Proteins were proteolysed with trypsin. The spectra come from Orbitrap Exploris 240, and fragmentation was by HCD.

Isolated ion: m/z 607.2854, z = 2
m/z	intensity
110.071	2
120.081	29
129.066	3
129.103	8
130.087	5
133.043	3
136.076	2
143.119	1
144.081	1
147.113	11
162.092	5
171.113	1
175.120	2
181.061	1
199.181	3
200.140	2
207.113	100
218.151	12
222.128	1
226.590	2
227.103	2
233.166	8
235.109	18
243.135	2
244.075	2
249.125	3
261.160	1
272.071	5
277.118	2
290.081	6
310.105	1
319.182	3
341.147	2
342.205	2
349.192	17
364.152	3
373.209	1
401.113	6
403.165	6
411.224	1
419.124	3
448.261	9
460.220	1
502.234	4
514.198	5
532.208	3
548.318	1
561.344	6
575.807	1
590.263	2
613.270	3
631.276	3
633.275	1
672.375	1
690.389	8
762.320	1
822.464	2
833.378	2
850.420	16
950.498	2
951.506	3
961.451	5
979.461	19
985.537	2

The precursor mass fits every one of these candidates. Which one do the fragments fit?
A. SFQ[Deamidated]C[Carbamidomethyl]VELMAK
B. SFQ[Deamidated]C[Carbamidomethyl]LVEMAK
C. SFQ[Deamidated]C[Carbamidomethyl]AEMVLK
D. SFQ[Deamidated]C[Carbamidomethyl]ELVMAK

Answer D: SFQ[Deamidated]C[Carbamidomethyl]ELVMAK. Count the b and y ions that match: 8 for A, 8 for B, 6 for C and 10 for D.

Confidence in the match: high, 99%
Peak identities:
207.11 → a2
120.08 → Imm-F
979.46 → y8
235.11 → b2
349.19 → y3
850.42 → y7
218.15 → y2
147.11 → y1
448.26 → y4
129.10 → y1-H2O
690.39 → y6
401.11 → internal Q[Deamidated]C[Carbamidomethyl]E-H2O
403.17 → internal C[Carbamidomethyl]EL
561.34 → y5
290.08 → internal Q[Deamidated]C[Carbamidomethyl]
130.09 → y1-NH3
961.45 → y8-H2O
502.23 → internal C[Carbamidomethyl]ELV
419.12 → internal Q[Deamidated]C[Carbamidomethyl]E
532.21 → internal Q[Deamidated]C[Carbamidomethyl]EL
364.15 → b3
249.13 → internal FQ[Deamidated]-CO
133.04 → Imm-C(cam)
277.12 → internal FQ[Deamidated]
342.21 → internal ELV
200.14 → y2-H2O
243.14 → internal EL
672.38 → y6-H2O